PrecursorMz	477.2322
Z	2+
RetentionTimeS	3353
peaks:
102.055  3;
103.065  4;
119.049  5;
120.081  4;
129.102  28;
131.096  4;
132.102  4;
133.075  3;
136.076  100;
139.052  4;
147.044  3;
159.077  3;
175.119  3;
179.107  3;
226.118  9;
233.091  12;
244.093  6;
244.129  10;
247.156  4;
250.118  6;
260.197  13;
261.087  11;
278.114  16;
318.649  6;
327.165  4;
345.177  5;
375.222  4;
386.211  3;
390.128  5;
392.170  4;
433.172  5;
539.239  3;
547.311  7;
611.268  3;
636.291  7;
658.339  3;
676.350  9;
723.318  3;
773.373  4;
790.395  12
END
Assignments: y1 = 132.10, y2 = 260.20, y3 = 375.22, y5 = 547.31, y6 = 676.35, y7 = 790.40, b2 = 278.11, y6-H2O = 658.34, y7-NH3 = 773.37, b2-NH3 = 261.09, b3-NH3 = 390.13, a2 = 250.12, internal-NE = 244.09, internal-DK = 244.13, internal-TDK-H2O = 327.17, internal-TDK = 345.18, imm E = 102.06, imm Y = 136.08
Peptide: YNEATDKL
Estimated confidence: 99%
Share of listed intensity explained: 65% | Bonds covered: 6 of 7 | Species: Physcomitrium patens | Residues whose order the peaks leave open: A4-T5

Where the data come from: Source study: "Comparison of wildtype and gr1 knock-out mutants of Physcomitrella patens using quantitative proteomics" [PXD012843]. The sample comes from Physcomitrium patens. Sample conditions: material: protonema; treatment: low light; mixed genotypes: wild type background (plastid roGFP2 sensor line) and gr1 knockout. Protease used: trypsin. The instrument was Q Exactive, and the fragmentation method was HCD.